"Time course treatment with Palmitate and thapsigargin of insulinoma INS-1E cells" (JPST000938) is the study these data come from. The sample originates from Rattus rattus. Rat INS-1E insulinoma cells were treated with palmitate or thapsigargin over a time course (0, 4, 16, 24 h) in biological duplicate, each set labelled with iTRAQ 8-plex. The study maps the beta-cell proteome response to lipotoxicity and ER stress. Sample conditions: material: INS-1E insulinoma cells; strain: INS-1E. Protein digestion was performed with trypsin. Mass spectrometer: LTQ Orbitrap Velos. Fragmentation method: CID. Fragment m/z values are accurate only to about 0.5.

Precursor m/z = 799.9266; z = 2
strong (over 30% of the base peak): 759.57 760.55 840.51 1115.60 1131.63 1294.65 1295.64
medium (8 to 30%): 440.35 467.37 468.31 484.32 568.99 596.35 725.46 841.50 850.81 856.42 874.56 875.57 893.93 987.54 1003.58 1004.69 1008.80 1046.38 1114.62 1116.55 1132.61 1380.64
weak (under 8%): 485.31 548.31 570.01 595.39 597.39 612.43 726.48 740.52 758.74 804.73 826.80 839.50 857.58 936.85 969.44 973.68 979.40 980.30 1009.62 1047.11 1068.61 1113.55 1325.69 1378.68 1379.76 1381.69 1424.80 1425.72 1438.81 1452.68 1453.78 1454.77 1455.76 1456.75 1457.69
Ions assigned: 759.57 (y6) | 840.51 (b4) | 1131.63 (y9) | 1115.60 (b6) | 760.55 (y6 isotope) | 468.31 (b1) | 1003.58 (y8) | 874.56 (y7) | 841.50 (b4 isotope) | 484.32 (y4) | 596.35 (b2) | 1114.62 (y9-NH3) | 1132.61 (y9 isotope) | 725.46 (b3) | 467.37 (y4-NH3) | 1004.69 (y8 isotope) | 1116.55 (b6 isotope) | 440.35 (a1) | 875.57 (y7 isotope) | 987.54 (b5) | 1113.55 (y9-H2O) | 485.31 (y4 isotope) | 612.43 (y5) | 1325.69 (b8) | 1424.80 (b9) | 595.39 (y5-NH3) | 969.44 (b5-H2O) | 597.39 (b2 isotope) | 1425.72 (b9 isotope) | 726.48 (b3 isotope)
Sequences that fit:
#1 (itraq8)-YQEDFQPLVR	confident
Chemical formula: C66[13C]7H111N18[15N]O21; Monoisotopic mass: 1597.8407 Da; Explained intensity: 60%; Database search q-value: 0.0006; Protein: Queuine tRNA-ribosyltransferase accessory subunit 2 (Qtrt2, A0A1W2Q6P4); Protein positions: 354-363; Measured neutral mass: 1597.839 Da; Order not fixed by the main ion series: P7-L8